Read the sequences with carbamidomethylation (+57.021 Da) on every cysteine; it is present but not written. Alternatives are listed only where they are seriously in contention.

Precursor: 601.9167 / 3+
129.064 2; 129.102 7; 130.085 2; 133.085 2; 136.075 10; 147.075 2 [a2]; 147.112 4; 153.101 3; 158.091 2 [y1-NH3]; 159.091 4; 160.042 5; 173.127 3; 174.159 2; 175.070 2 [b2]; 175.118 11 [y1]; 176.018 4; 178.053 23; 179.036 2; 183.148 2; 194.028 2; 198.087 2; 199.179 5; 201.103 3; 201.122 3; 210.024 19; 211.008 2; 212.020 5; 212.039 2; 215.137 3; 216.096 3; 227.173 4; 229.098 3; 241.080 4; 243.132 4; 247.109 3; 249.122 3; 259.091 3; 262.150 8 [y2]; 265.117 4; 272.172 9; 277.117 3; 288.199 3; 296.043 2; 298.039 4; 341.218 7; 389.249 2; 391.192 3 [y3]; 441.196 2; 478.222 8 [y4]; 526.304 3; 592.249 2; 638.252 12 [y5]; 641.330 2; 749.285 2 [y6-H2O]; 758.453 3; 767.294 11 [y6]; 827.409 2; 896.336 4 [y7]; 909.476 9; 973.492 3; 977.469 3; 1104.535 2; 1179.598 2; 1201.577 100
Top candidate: SSQSLEEFEECSESR - 99%
Elemental formula: C71H110N20O33S
Share of listed intensity explained: 17%
Backbone bonds with an ion: 8 of 14
Species: Mus musculus
Order not fixed by the main ion series: Q3-F8

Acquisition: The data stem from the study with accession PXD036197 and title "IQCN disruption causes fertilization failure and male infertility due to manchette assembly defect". Taxon: Mus musculus. Experimental condition: strain: C57BL/6J; material: testis; time: 8 weeks of age; extract: calmodulin immunoprecipitation eluate. Protease used: trypsin. Acquired on Q Exactive HF. The software merged each recognised isotope cluster into one peak at charge 1.